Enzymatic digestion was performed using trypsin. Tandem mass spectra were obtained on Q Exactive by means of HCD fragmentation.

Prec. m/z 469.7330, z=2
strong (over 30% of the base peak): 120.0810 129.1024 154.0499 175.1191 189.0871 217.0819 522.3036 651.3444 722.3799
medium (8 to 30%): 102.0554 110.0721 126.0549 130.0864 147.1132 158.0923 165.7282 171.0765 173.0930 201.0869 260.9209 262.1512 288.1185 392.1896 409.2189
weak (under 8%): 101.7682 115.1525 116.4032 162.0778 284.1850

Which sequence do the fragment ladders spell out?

Precursor neutral mass is 937.451 Da (m/z 469.7330, charge state 2+).

For the y series, read from the C-terminus and start from water plus a proton (19.018):
y1 175.1191: +156.1013 = R
y2 262.1512: +87.0321 = S
y3 409.2189: +147.0677 = F
y4 522.3036: +113.0847 = L/I
y5 651.3444: +129.0408 = E
y6 722.3799: +71.0355 = A
From the last y ion up to MH+: 216.08 = a gap that may be D + T, or E + S (this step gives no order)

b ladder (N-terminus first), start = proton (1.007):
b2 217.0819: +216.0746 = a gap that may be D + T, or E + S (this step gives no order)
b3 288.1185: +71.0366 = A

Putting the steps together: {216.0746}AELFSR. This is not a full sequence. Mass does not tell L from I, so L stands for either.

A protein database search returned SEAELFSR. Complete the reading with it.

216.0746 = SE (calculated 216.075)
Whole peptide: calculated 937.451 Da, measured 937.451.

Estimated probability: 0.99
Explained peaks: 102.0554 -> immonium E; 120.0810 -> immonium F; 158.0923 -> y1-NH3; 173.0930 -> internal EA-CO; 175.1191 -> y1; 189.0871 -> a2; 201.0869 -> internal EA; 217.0819 -> b2; 262.1512 -> y2; 288.1185 -> b3; 392.1896 -> y3-NH3; 409.2189 -> y3; 522.3036 -> y4; 651.3444 -> y5; 722.3799 -> y6